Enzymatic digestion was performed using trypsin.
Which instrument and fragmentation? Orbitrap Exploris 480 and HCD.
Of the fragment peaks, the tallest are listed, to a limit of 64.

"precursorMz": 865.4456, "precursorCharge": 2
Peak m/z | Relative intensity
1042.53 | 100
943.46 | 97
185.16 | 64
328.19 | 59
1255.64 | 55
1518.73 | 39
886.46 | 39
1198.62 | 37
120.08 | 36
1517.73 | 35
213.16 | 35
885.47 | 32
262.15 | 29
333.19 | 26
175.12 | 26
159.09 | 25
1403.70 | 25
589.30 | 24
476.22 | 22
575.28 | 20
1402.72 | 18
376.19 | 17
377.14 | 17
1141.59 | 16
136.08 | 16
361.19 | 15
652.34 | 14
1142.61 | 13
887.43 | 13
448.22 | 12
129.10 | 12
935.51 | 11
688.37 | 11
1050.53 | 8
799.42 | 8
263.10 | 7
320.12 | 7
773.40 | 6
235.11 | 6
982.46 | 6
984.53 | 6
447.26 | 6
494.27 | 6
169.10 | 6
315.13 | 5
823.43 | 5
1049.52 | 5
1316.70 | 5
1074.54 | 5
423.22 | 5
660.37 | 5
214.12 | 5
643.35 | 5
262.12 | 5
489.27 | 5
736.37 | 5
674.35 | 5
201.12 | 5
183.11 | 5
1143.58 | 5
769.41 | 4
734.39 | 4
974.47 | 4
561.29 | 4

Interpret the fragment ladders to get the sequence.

The precursor appears at m/z 865.4456 with charge 2+; its neutral mass is 1728.877 Da.

y ions in order from the C-terminus, measured from water plus a proton (19.018):
y1 175.12: +156.10 = R
y2 262.15: +87.03 = S
y3 376.19: +114.04 = N
y4 489.27: +113.08 = L/I
y5 652.34: +163.07 = Y
y6 799.42: +147.08 = F
y8 943.46: +144.04 = a gap that could be G + S
y9 1042.53: +99.07 = V
y10 1141.59: +99.06 = V
y11 1198.62: +57.03 = G
y12 1255.64: +57.02 = G
y13 1402.72: +147.08 = F
y14 1517.73: +115.01 = D
MH+ exceeds the last y ion by 212.15, corresponding to a gap that could be L/I + V

b series, reading in from the N-terminus, initial value a proton (1.007):
b2 213.16: +212.15 = a gap that could be L/I + V
b3 328.19: +115.03 = D
b? 589.30: +261.11 = a gap that could be F + N
b? 688.37: +99.07 = V

What the steps support is [gap 212.15]DFGGVV[gap 144.04]FYLNSR; they leave the rest open. L is written for L/I.

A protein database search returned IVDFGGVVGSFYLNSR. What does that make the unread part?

212.15 Da is IV, whose residues add up to 212.152.
144.04 Da is GS, whose residues add up to 144.053.
Whole peptide: calculated 1728.884 Da, measured 1728.877.

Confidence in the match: confident, 99%
Peak identities:
120.08 imm. F
136.08 imm. Y
175.12 y1
185.16 a2
213.16 b2
214.12 int. GGV
235.11 int. SF
262.15 y2
263.10 int. DF
320.12 int. DFG
328.19 b3
361.19 int. FGGV
376.19 y3
377.14 int. DFGG
489.27 y4
589.30 b6
652.34 y5
660.37 a7
688.37 b7
769.41 b8-H2O
799.42 y6
943.46 y8
1042.53 y9
1141.59 y10
1198.62 y11
1255.64 y12
1402.72 y13
1517.73 y14
1518.73 y14 13C